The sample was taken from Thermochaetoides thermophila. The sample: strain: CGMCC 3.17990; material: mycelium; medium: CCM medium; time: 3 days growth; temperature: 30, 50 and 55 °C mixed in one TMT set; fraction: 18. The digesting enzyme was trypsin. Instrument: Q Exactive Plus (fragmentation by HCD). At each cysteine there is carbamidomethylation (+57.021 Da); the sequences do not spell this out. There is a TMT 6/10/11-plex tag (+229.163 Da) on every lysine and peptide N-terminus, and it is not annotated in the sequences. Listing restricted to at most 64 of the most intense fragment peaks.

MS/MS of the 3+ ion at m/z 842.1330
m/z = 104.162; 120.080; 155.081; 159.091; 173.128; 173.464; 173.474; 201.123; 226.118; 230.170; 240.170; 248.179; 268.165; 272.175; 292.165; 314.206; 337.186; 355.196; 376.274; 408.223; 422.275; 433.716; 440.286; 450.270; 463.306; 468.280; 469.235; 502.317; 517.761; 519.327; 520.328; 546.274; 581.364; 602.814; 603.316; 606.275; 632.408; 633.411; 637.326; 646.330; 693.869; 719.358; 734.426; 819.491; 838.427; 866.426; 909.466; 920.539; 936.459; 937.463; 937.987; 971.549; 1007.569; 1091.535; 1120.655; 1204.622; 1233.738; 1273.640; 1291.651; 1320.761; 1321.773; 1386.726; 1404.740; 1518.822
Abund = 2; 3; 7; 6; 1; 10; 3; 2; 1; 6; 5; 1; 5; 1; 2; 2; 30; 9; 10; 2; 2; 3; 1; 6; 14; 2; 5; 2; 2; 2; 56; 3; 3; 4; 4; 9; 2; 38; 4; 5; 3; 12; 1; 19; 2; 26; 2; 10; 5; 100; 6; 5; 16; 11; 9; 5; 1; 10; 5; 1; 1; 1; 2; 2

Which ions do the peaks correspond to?
376.274	y1
463.306	y2
520.328	y3
633.411	y4
819.491	y5
920.539	y6
1007.569	y7
1120.655	y8
1233.738	y9
1320.761	y10
606.275	b3
719.358	b4
866.426	b5
937.463	b6
1091.535	b8
1204.622	b9
1291.651	b10
1404.740	b11
502.317	y3-H2O
1273.640	b10-H2O
1386.726	b11-H2O
838.427	a5
909.466	a6
155.081	int PG
173.128	int LS-CO
201.123	int LS
226.118	int APG
268.165	int PGL
314.206	int LSI
355.196	int PGLS
468.280	int PGLSI
581.364	int PGLSIL
120.080	immonium F
159.091	immonium W
230.170	tag ion
1321.773	y10 iso1

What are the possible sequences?
CTDIFAPGLSILSTWIGSK 0.99

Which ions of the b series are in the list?
b3, b4, b5, b6, b8, b9, b10 and b11.

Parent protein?
Serine-type endopeptidase-like protein (CTHT_0008160, G0RZZ4, Chaetomium thermophilum), residues 361 to 379.

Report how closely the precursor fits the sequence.
Theoretical m/z = 842.1344, thus error = -1.6 ppm.